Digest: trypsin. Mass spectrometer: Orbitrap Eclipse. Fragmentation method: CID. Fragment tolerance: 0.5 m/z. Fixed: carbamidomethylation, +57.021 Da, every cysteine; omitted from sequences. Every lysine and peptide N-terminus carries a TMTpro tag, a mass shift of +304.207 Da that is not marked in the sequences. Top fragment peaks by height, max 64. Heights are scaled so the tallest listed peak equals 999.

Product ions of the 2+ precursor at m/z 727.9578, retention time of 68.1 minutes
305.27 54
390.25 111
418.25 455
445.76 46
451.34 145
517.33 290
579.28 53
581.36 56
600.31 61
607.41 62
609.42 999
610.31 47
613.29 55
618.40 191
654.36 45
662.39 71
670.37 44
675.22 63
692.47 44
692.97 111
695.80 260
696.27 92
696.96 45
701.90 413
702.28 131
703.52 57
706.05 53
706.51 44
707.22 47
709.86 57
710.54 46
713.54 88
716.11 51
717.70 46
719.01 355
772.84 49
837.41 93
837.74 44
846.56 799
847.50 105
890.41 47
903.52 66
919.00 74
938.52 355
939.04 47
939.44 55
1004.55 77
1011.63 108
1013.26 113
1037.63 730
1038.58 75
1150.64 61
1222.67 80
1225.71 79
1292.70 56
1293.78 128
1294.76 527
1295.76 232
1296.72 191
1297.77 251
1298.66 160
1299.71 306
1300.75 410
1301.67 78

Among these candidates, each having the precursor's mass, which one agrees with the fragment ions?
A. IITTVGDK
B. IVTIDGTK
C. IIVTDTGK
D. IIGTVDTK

B
Matched b and y ion counts: 4 for A, 11 for B, 6 for C and 5 for D.

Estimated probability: 0.99
Labelled peaks:
- a1, 390.25
- b1, 418.25
- y1, 451.34
- b2, 517.33
- b3-H2O, 600.31
- y3, 609.42
- y3 isotope, 610.31
- b3, 618.40
- y4-H2O, 706.51
- b4-H2O, 713.54
- parent-H2O++, 719.01
- y5, 837.41
- b5, 846.56
- b5 isotope, 847.50
- b6, 903.52
- y6, 938.52
- b7, 1004.55
- y7, 1037.63
- y7 isotope, 1038.58